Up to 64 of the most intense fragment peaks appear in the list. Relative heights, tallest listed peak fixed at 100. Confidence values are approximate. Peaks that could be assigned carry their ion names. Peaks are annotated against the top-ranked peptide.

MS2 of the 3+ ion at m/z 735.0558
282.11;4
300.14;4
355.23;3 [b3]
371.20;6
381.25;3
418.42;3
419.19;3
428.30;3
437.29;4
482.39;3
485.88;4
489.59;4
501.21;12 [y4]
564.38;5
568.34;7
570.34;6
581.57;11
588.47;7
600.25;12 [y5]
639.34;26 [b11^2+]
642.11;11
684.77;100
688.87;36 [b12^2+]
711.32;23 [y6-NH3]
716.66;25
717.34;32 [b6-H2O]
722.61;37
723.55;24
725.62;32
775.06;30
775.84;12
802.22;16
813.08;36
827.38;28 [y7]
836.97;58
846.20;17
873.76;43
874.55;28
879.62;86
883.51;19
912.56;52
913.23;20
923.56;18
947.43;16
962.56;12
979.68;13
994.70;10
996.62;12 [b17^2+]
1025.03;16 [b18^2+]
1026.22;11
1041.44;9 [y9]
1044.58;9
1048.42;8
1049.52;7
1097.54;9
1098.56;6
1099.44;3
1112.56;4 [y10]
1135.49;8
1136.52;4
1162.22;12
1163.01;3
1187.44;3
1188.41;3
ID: LLQDVR[+10.0083]QDLADVVQVC[+57.0215]EGK[+8.0142]
Assignment confidence: 0.99
Mods: a heavy SILAC label on R6, carbamidomethylation on C16 and a heavy SILAC label on K19
Molecular formula: C80[13C]12H157N21[15N]6O32S
Monoisotopic mass: 2202.1433 Da
Error: +1.0 ppm
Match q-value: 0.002
Protein: Cytoplasmic dynein 1 heavy chain 1 (DYNC1H1, Q14204)
Neutral mass: 2202.146 Da
Stretches of unproven order: L1-Q3, D4-L9, V13-Q14, C16-E17

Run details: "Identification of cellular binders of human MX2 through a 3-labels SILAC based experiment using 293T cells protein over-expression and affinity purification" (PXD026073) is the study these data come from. Derived from Homo sapiens. Proteolysis was carried out with trypsin. Instrument used: LTQ Orbitrap Velos. MS2 resolution: low (0.5 m/z tolerance).